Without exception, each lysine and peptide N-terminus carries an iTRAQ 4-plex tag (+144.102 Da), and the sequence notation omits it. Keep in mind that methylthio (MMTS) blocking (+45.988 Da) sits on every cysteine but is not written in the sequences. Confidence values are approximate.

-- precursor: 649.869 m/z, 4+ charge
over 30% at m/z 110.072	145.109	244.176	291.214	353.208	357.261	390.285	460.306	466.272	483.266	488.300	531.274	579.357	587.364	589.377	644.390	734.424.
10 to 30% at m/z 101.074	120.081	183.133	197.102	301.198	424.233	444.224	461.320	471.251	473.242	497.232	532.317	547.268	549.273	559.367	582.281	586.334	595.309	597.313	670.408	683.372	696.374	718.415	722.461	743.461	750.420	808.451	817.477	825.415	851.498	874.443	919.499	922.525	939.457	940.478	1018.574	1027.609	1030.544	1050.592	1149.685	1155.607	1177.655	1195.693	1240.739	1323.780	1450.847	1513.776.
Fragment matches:
- 291.21: y(1)+
- 390.29: y(2)+
- 461.32: y(3)+
- 589.38: y(5)+
- 718.42: y(6)+
- 817.48: y(7)+
- 1027.61: y(9)+
- 1240.74: y(11)+
- 670.41: y(12)++
- 244.18: b(1)+
- 357.26: b(2)+
- 488.30: b(3)+
- 587.36: b(4)+
- 644.39: b(5)+
- 743.46: b(6)+
- 1030.54: b(9)+
- 1450.85: y(13)-NH3+
- 460.31: a(3)+
- 145.11: whole tag
Possible peptides:
#1 VLMVGVGDDVQVGRPLVEGAAVK [99%]
Modifications: only the fixed ones
Molecular formula: C109[13C]6H198N30[15N]2O33S
Calculated mass: 2595.4662 Da
Matched intensity: 44%
Bonds covered: 16 of 22
Residues whose order the peaks leave open: G7-D9, V10-Q11, G13-R14, P15-L16, G19-A20

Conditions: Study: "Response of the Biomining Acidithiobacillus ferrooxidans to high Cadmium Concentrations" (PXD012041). Taxon: Acidithiobacillus ferrooxidans ATCC 53993. Experimental condition: strain: ATCC 53993; material: cells; itraq mix: control (114), adapted to 100 mM CdSO4 (115), 60 min shock in 75 mM CdSO4 (116). The sample was digested using trypsin. The measurements were made on TripleTOF 5600.